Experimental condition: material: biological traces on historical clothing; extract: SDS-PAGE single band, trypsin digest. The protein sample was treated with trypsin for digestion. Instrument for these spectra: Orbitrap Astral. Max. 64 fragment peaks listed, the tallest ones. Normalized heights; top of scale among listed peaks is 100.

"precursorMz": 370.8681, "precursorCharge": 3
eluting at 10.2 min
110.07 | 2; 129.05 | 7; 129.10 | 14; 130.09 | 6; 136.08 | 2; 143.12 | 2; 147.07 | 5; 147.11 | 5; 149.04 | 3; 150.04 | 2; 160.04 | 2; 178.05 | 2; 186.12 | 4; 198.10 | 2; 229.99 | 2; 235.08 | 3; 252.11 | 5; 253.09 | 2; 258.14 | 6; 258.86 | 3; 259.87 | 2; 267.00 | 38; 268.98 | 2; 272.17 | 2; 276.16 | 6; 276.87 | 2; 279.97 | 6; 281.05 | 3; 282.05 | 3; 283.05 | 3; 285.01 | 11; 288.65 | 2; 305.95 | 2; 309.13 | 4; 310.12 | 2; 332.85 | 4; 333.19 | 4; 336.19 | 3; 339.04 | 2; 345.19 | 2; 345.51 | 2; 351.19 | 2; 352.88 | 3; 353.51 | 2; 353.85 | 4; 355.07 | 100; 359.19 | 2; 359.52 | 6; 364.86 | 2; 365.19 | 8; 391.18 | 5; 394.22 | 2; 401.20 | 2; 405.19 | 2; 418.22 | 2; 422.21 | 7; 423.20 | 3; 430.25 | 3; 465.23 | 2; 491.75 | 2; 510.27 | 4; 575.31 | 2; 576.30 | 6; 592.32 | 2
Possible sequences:
* NHGILGKN[+0.9840]EK - 99%
Mods: deamidation on N8; Calculated monoisotopic mass: 1109.5829 Da; Bonds covered: 9 of 9
Labelled peaks: 129.10 [y1-H2O], 365.19 [precursor-NH3+++], 422.21 [b4], 276.16 [y2], 576.30 [y5], 130.09 [y1-NH3], 258.14 [y2-H2O], 147.11 [y1], 391.18 [y3], 252.11 [b2], 333.19 [y9+++ isotope], 332.85 [y9+++], 309.13 [b3], 430.25 [y8++], 235.08 [b2-NH3], 336.19 [y6-H2O++], 394.22 [a4], 418.22 [b8++], 110.07 [imm(H)], 364.86 [precursor-H2O+++], 405.19 [b4-NH3], 592.32 [b6], 345.19 [y6++], 288.65 [y5++]